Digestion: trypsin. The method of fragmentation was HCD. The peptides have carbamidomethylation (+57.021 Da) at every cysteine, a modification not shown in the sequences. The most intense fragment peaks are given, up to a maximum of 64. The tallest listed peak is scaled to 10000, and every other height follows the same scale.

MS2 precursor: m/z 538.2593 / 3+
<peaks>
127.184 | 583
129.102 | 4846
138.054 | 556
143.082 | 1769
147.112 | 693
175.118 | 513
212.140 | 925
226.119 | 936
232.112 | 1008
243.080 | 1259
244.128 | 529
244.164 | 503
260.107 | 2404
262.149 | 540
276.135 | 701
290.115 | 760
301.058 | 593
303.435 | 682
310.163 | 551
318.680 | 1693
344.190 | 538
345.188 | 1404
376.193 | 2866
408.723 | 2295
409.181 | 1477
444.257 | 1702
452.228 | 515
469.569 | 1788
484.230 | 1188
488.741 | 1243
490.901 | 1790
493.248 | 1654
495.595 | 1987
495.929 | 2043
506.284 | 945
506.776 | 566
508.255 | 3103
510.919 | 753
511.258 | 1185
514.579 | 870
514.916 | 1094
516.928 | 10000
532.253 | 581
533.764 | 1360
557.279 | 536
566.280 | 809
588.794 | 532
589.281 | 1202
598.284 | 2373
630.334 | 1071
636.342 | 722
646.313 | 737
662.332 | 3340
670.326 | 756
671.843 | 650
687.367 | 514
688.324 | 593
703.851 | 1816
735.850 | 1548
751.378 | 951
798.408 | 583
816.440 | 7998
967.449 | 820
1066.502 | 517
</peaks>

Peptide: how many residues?
Peptide length = 14 residues.

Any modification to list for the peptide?
Yes, oxidation on M3 and oxidation on M12.

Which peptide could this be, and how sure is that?
1. AAM(ox)KEVSEDKVM(ox)SR [99%]

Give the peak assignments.
b2: 143.082
y1: 175.118
b3-CH4SO: 226.119
y2: 262.149
b3: 290.115
y5-NH3^2: 310.163
y5^2: 318.680
y6-CH4SO^2: 344.190
y3-CH4SO: 345.188
y6^2: 376.193
y3: 409.181
y4-CH4SO: 444.257
y8-CH4SO^2: 452.228
y8^2: 484.230
y12^3: 490.901
y4: 508.255
y13^3: 514.579
y13^3 M+1: 514.916
parent-CH4SO^3: 516.928
parent-H2O^3: 532.253
y9^2: 533.764
y10-H2O^2: 589.281
y10^2: 598.284
y11-CH4SO^2: 630.334
y5: 636.342
b6: 646.313
y11^2: 662.332
y12-CH4SO^2: 703.851
y12^2: 735.850
y6: 751.378
y8: 967.449
y9: 1066.502